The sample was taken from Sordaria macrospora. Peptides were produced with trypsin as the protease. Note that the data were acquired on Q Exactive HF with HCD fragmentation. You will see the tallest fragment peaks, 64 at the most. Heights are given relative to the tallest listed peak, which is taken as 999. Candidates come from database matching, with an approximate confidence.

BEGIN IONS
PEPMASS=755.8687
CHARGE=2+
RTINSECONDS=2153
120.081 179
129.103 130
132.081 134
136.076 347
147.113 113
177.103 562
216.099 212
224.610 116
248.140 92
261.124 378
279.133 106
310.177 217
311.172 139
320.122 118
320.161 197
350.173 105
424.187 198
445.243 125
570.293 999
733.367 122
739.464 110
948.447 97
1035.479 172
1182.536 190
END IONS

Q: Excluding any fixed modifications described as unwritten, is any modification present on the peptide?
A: Modifications to report: none.

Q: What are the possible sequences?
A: LSQFSSQYPYYK 0.99

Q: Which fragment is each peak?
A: 120.081 -> F immonium, 129.103 -> y1-H2O, 136.076 -> Y immonium, 147.113 -> y1, 216.099 -> int(SQ), 261.124 -> int(YP), 310.177 -> y2, 311.172 -> b3-H2O, 424.187 -> int(YPY), 570.293 -> y4, 948.447 -> y7, 1035.479 -> y8

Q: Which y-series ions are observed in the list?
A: y1, y2, y4, y7 and y8.

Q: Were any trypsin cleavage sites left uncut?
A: None were missed.